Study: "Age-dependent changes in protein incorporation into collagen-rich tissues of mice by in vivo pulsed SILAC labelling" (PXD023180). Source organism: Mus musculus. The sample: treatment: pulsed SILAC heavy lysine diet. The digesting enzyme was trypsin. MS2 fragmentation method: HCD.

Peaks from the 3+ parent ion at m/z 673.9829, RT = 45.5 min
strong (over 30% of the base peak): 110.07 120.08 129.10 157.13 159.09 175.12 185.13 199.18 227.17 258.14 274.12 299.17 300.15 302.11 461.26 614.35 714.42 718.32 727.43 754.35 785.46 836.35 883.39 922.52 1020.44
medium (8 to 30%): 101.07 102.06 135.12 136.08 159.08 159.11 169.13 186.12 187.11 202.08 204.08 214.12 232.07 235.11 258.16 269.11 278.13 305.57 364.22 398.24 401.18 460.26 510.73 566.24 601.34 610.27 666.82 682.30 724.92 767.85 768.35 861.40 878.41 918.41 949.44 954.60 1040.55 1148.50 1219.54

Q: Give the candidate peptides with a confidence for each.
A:
* LADWVCLAQHESNYNTR	99%

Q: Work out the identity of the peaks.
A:
  101.07 imm Q
  102.06 imm E
  110.07 imm H
  136.08 imm Y
  157.13 a2
  159.09 imm W
  175.12 y1
  185.13 b2
  300.15 b3
  401.18 int. DWV
  510.73 y8(2+)
  566.24 y9-NH3(2+)
  610.27 y10(2+)
  666.82 y11(2+)
  718.32 y12(2+)
  754.35 y6
  767.85 y13(2+)
  768.35 y13(2+)+i
  883.39 y7
  918.41 y15(2+)
  1020.44 y8
  1148.50 y9
  1219.54 y10